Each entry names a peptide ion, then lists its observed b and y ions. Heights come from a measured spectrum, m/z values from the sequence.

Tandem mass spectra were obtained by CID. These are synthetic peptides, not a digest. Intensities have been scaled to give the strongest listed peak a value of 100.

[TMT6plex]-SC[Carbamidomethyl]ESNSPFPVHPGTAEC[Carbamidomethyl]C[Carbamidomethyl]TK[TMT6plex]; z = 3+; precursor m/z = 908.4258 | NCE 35
317.202   3.0 "b(1)"; 376.276   6.0 "y(1)"; 463.717   1.0 "y(5)(2+)"; 477.233   4.0 "b(2)"; 549.760   1.0 "y(7)(2+)"; 578.270   6.0 "y(8)(2+)";
606.275   4.0 "b(3)"; 626.797   29.0 "y(9)(2+)"; 637.354   5.0 "y(3)"; 693.307   3.0 "b(4)"; 695.326   15.0 "y(10)(2+)"; 736.346   45.0 "b(11)(2+)";
744.860   1.0 "y(11)(2+)"; 784.872   4.0 "b(12)(2+)"; 793.387   29.0 "y(12)(2+)"; 797.385   21.0 "y(4)"; 807.350   11.0 "b(5)"; 813.383   4.0 "b(13)(2+)";
863.906   4.0 "b(14)(2+)"; 894.382   21.0 "b(6)"; 926.427   9.0 "y(5)"; 958.963   4.0 "y(15)(2+)"; 963.946   10.0 "b(16)(2+)"; 991.435   1.0 "b(7)";
997.464   11.0 "y(6)"; 1015.985   5.0 "y(16)(2+)"; 1043.962   3.0 "b(17)(2+)"; 1059.501   5.0 "y(17)(2+)"; 1098.512   11.0 "y(7)"; 1138.504   40.0 "b(8)";
1155.534   11.0 "y(8)"; 1174.501   4.0 "b(19)(2+)"; 1235.556   3.0 "b(9)"; 1252.586   100.0 "y(9)"; 1334.625   39.0 "b(10)"; 1389.645   4.0 "y(10)";
1471.684   18.0 "b(11)"; 1568.736   4.0 "b(12)"; 1585.766   3.0 "y(12)"

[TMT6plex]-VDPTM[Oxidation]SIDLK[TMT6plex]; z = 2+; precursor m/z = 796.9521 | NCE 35
329.239   9.0 "b(1)"; 376.276   11.0 "y(1)"; 444.266   100.0 "b(2)"; 489.360   69.0 "y(2)"; 604.387   9.0 "y(3)"; 642.366   2.0 "b(4)";
717.471   5.0 "y(4)"; 789.401   4.0 "b(5)"; 804.503   5.0 "y(5)"; 876.433   2.0 "b(6)"; 951.538   1.0 "y(6)"; 989.518   2.0 "b(7)";
1104.544   40.0 "b(8)"; 1149.639   57.0 "y(8)"; 1217.629   5.0 "b(9)"; 1264.666   8.0 "y(9)"

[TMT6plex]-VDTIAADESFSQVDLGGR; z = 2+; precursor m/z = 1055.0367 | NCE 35
329.239   11.0 "b(1)"; 402.246   67.0 "y(4)"; 444.266   69.0 "b(2)"; 517.273   13.0 "y(5)"; 545.313   38.0 "b(3)"; 616.341   7.0 "y(6)";
658.397   39.0 "b(4)"; 729.434   43.0 "b(5)"; 744.400   5.0 "y(7)"; 800.472   28.0 "b(6)"; 831.432   15.0 "y(8)"; 833.408   1.0 "y(16)(2+)";
915.498   100.0 "b(7)"; 978.500   10.0 "y(9)"; 1044.541   14.0 "b(8)"; 1065.532   22.0 "y(10)"; 1131.573   10.0 "b(9)"; 1194.575   75.0 "y(11)";
1278.641   8.0 "b(10)"; 1309.602   25.0 "y(12)"; 1365.674   6.0 "b(11)"; 1380.639   31.0 "y(13)"; 1451.676   49.0 "y(14)"; 1493.732   5.0 "b(12)";
1564.760   13.0 "y(15)"; 1592.801   8.0 "b(13)"; 1665.808   43.0 "y(16)"; 1707.828   46.0 "b(14)"; 1780.835   18.0 "y(17)"; 1820.911   4.0 "b(15)";
1877.933   1.0 "b(16)"; 1934.954   5.0 "b(17)"

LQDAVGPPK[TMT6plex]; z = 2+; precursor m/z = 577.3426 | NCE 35
242.150   4.0 "b(2)"; 357.177   6.0 "b(3)"; 376.276   10.0 "y(1)"; 399.258   11.0 "y(6)(2+)"; 428.214   9.0 "b(4)"; 456.771   6.0 "y(7)(2+)";
473.328   4.0 "y(2)"; 520.801   2.0 "y(8)(2+)"; 527.282   33.0 "b(5)"; 570.381   44.0 "y(3)"; 584.304   3.0 "b(6)"; 627.403   100.0 "y(4)";
681.357   2.0 "b(7)"; 726.471   13.0 "y(5)"; 797.508   3.0 "y(6)"; 912.535   7.0 "y(7)"

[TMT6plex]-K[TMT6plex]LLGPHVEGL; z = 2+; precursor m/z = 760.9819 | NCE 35
484.339   3.0 "b(5)(2+)"; 552.868   100.0 "b(6)(2+)"; 554.293   4.0 "y(5)"; 587.428   10.0 "b(1)"; 602.403   53.0 "b(7)(2+)"; 651.346   6.0 "y(6)";
666.924   85.0 "b(8)(2+)"; 695.435   29.0 "b(9)(2+)"; 700.512   8.0 "b(2)"; 708.367   9.0 "y(7)"; 813.596   19.0 "b(3)"; 821.452   4.0 "y(8)";
870.618   12.0 "b(4)"; 934.536   3.0 "y(9)"; 1104.729   3.0 "b(6)"